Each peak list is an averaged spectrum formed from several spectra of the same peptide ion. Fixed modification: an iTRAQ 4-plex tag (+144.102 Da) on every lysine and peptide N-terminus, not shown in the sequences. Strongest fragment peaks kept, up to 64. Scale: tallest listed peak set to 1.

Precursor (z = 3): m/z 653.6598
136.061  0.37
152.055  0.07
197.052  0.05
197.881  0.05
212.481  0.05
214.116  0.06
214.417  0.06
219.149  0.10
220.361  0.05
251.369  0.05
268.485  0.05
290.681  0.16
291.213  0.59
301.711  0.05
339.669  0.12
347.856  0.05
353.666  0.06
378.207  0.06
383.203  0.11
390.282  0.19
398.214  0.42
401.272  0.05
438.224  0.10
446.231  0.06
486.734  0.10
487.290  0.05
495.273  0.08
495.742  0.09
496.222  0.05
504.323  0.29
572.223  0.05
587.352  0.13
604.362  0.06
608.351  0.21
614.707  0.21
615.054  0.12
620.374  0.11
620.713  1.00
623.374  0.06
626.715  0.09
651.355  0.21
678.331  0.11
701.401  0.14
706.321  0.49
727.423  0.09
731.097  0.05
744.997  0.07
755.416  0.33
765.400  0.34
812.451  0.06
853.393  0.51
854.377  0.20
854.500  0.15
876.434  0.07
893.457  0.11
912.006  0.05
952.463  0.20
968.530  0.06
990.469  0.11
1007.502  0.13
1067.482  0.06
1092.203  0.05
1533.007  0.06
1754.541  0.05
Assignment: SPS(+79.97)PLFVNQNM(+15.99)NVK (prob. 80%); or S(+79.97)PSPLFVNQNM(+15.99)NVK (prob. 20%)
Localization is not certain.
Annotation, assuming the first: 214.116 = int(VN); 291.213 = y1; 383.203 = y5^2; 390.282 = y2; 398.214 = b3-H3PO4; 487.290 = y3-NH3; 495.273 = b4-H3PO4; 495.742 = y7-NH3^2; 504.323 = y3; 587.352 = y4-CH4SO; 608.351 = b5-H3PO4; 651.355 = y4; 678.331 = a5; 701.401 = y5-CH4SO; 706.321 = b5; 755.416 = b6-H3PO4; 765.400 = y5; 853.393 = b6; 876.434 = y6-NH3; 893.457 = y6; 952.463 = b7; 968.530 = b8-H3PO4; 990.469 = y7-NH3; 1007.502 = y7

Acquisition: Sample origin: Plasmodium falciparum. Ion dissociation was performed by HCD.